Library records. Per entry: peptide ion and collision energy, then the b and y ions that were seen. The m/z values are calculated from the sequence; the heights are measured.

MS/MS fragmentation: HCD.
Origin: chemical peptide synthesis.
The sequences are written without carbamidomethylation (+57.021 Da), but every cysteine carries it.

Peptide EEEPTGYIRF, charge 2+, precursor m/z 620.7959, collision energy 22
166.086 : 4 [y1]
259.092 : 19 [b2]
322.187 : 19 [y2]
378.706 : 3 [y6^2]
388.135 : 20 [b3]
427.232 : 99 [y7^2]
435.271 : 25 [y3]
491.753 : 12 [y8^2]
538.256 : 2 [b9^2]
598.335 : 11 [y4]
655.356 : 31 [y5]
756.404 : 14 [y6]
806.320 : 2 [b7]
853.457 : 100 [y7]
919.404 : 2 [b8]
982.499 : 20 [y8]

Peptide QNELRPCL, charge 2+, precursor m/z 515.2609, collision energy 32
132.102 : 16 [y1]
243.109 : 10 [b2]
292.133 : 25 [y2]
369.698 : 1 [b6^2]
372.151 : 7 [b3]
389.185 : 75 [y3]
449.714 : 50 [b7^2]
545.286 : 100 [y4]
641.337 : 7 [b5]
658.370 : 82 [y5]
738.389 : 1 [b6]
787.413 : 77 [y6]
898.420 : 1 [b7]
901.456 : 39 [y7]

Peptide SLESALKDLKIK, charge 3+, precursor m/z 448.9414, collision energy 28
147.113 : 11 [y1]
201.123 : 22 [b2]
251.192 : 3 [y4^2]
260.197 : 9 [y2]
330.166 : 2 [b3]
372.753 : 2 [y6^2]
388.292 : 2 [y3]
429.295 : 3 [y7^2]
464.813 : 5 [y8^2]
501.376 : 4 [y4]
508.329 : 24 [y9^2]
572.850 : 100 [y10^2]
616.403 : 7 [y5]
629.392 : 12 [y11^2]
744.498 : 8 [y6]
844.441 : 2 [b8]
857.582 : 4 [y7]
928.619 : 2 [y8]
1015.651 : 1 [y9]

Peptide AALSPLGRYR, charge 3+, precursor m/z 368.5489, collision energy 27
143.081 : 14 [b2]
175.119 : 4 [y1]
256.166 : 1 [b3]
332.698 : 2 [y5^2]
338.182 : 1 [y2]
381.224 : 56 [y6^2]
424.741 : 75 [y7^2]
481.283 : 100 [y8^2]
516.801 : 36 [y9^2]
551.305 : 3 [y4]
664.389 : 2 [y5]
761.442 : 5 [y6]
848.474 : 1 [y7]

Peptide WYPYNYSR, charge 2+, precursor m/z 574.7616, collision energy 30
175.119 : 2 [y1]
350.150 : 5 [b2]
400.190 : 26 [y6^2]
425.214 : 2 [y3]
481.722 : 2 [y7^2]
539.257 : 10 [y4]
702.321 : 11 [y5]
799.373 : 100 [y6]
962.437 : 5 [y7]

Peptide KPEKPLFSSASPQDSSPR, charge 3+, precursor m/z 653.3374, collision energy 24
175.119 : 1 [y1]
226.155 : 5 [b2]
272.172 : 3 [y2]
355.198 : 4 [b3]
359.204 : 2 [y3]
393.691 : 92 [y7^2]
420.753 : 7 [b7^2]
437.207 : 25 [y8^2]
446.236 : 15 [y4]
464.269 : 7 [b8^2]
483.293 : 1 [b4]
507.785 : 9 [b9^2]
516.241 : 1 [y10^2]
543.303 : 32 [b10^2]
559.757 : 2 [y11^2]
561.263 : 10 [y5]
586.819 : 69 [b11^2]
633.291 : 3 [y12^2]
635.346 : 6 [b12^2]
689.321 : 8 [y6]
693.429 : 4 [b6]
699.375 : 5 [b13^2]
738.360 : 2 [y14^2]
756.888 : 13 [b14^2]
786.374 : 100 [y7]
800.404 : 1 [b15^2]
802.407 : 1 [y15^2]
840.498 : 4 [b7]
843.920 : 3 [b16^2]
866.929 : 4 [y16^2]
873.406 : 38 [y8]
915.455 : 23 [y17^2]
927.530 : 4 [b8]
944.443 : 13 [y9]
1014.562 : 2 [b9]
1031.475 : 9 [y10]
1085.599 : 9 [b10]
1118.507 : 8 [y11]
1172.631 : 23 [b11]